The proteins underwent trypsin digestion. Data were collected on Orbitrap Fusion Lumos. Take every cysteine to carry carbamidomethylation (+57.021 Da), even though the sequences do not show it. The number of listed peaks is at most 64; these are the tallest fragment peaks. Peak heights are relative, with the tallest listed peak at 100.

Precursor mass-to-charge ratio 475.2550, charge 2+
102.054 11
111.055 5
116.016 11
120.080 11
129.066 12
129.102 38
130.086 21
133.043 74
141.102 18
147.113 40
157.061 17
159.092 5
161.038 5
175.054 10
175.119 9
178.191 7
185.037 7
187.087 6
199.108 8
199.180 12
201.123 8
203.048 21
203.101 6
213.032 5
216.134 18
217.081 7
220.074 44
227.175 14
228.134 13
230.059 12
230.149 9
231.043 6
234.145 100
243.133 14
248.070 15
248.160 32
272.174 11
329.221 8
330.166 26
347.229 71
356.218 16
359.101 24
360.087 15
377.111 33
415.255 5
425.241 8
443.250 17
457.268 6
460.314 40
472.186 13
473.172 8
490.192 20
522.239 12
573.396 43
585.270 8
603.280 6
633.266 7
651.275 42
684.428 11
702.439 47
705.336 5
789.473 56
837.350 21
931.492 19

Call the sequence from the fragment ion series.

The precursor ion at m/z 475.2550 carries charge 2+, so its neutral mass is 948.495 Da.

y ions in order from the C-terminus, measured from water plus a proton (19.018):
y1 147.113: +128.095 = K
y2 234.145: +87.032 = S
y3 347.229: +113.084 = L/I
y4 460.314: +113.085 = L/I
y5 573.396: +113.082 = L/I
y6 702.439: +129.043 = E
y7 789.473: +87.034 = S
Difference between MH+ and the last y ion: 160.03 = C(+57.02)

b-ion series, N-terminus onward, starting at 1.007 (a proton):
b2 248.070: +247.063 = a gap, perhaps C(+57.02) + S
b3 377.111: +129.041 = E
b4 490.192: +113.081 = L/I
b5 603.280: +113.088 = L/I
What remains between the final b ion and the whole peptide (MH+, less water)? 328.21 = an unread stretch

Matched peptide: CSELLLSK. Calculated mass: 948.495 Da. Note that the steps do not separate L from I.

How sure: high
Fragment assignments:
- 147.11: y(1)+
- 234.15: y(2)+
- 347.23: y(3)+
- 460.31: y(4)+
- 573.40: y(5)+
- 702.44: y(6)+
- 789.47: y(7)+
- 248.07: b(2)+
- 377.11: b(3)+
- 490.19: b(4)+
- 603.28: b(5)+
- 129.10: y(1)-H2O+
- 130.09: y(1)-NH3+
- 216.13: y(2)-H2O+
- 329.22: y(3)-H2O+
- 684.43: y(6)-H2O+
- 230.06: b(2)-H2O+
- 359.10: b(3)-H2O+
- 472.19: b(4)-H2O+
- 585.27: b(5)-H2O+
- 133.04: a(1)+
- 220.07: a(2)+
- 199.18: internal LL-CO
- 201.12: internal LS
- 217.08: internal SE
- 227.18: internal LL
- 243.13: internal EL
- 330.17: internal SEL
- 356.22: internal ELL
- 443.25: internal SELL
- 102.05: imm E